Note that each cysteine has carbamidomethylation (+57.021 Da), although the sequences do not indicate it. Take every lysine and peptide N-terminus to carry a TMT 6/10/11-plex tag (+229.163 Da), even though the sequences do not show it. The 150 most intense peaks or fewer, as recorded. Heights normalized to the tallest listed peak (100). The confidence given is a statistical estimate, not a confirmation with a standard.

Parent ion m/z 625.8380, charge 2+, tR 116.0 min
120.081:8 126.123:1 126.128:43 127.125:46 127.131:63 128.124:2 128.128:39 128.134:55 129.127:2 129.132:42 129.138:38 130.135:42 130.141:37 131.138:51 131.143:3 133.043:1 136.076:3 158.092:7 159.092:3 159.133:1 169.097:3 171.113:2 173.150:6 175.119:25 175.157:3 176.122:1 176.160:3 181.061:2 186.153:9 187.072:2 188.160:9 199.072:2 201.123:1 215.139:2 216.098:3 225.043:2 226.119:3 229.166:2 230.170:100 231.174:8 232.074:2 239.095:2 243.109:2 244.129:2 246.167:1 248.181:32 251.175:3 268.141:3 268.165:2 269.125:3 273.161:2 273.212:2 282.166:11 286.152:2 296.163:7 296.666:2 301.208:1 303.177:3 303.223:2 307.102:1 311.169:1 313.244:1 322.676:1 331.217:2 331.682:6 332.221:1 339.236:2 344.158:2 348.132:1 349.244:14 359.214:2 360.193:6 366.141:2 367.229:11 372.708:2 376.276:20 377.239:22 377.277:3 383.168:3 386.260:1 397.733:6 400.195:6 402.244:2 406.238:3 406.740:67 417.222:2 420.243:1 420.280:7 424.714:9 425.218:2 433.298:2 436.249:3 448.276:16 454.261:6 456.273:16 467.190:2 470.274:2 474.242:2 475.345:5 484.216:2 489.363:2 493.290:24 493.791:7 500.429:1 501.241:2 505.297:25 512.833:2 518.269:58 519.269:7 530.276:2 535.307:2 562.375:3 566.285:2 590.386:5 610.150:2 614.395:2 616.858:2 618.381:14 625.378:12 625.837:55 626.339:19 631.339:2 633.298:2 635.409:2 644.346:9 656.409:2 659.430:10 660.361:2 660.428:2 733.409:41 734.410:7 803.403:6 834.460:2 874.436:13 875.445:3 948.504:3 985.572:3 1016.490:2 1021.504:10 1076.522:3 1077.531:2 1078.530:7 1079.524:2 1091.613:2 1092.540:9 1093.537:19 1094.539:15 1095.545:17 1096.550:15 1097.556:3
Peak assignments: 120.081 = imm F, 126.123 = reporter ion, 126.128 = reporter ion, 127.125 = reporter ion, 127.131 = reporter ion, 128.124 = reporter ion, 128.128 = reporter ion, 128.134 = reporter ion, 129.127 = reporter ion, 129.132 = reporter ion, 129.138 = reporter ion, 130.135 = reporter ion, 130.141 = reporter ion, 131.138 = reporter ion, 131.143 = reporter ion, 158.092 = y1-NH3, 175.119 = y1, 176.122 = y1 M+1, 230.170 = tag ion, 231.174 = tag ion M+1, 286.152 = y2-NH3, 303.177 = y2, 344.158 = internal-TNQ, 349.244 = a1, 377.239 = b1, 400.195 = y3-NH3, 417.222 = y3, 420.280 = a2, 448.276 = b2, 501.241 = y4-NH3, 505.297 = b3, 518.269 = y4, 519.269 = y4 M+1, 590.386 = a4, 618.381 = b4, 625.837 = p^2+, 626.339 = p^2+ M+1, 633.298 = y5, 733.409 = b5, 734.410 = b5 M+1, 803.403 = y7, 834.460 = b6, 874.436 = y8, 875.445 = y8 M+1, 948.504 = b7
Leading candidate: FAGLDTNQR
Posterior probability: 99%
PTMs: only the fixed ones
Error: -0.3 ppm
Matched intensity: 64%
Bonds covered: 8 of 8
Source protein: Pre-mRNA cleavage complex 2 protein Pcf11 (PCF11, O94913)
Position in protein: 733-741

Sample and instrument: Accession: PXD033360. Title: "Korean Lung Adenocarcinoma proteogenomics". Material from Homo sapiens was analysed. Sample details: material: lung tissue; clinical group: never-smoker lung adenocarcinoma without EGFR or ALK alteration; extract: tryptic peptides, high-pH reversed-phase fraction, global proteome; fraction: 2. Cleaved with trypsin. Instrument: Q Exactive (fragmentation by HCD).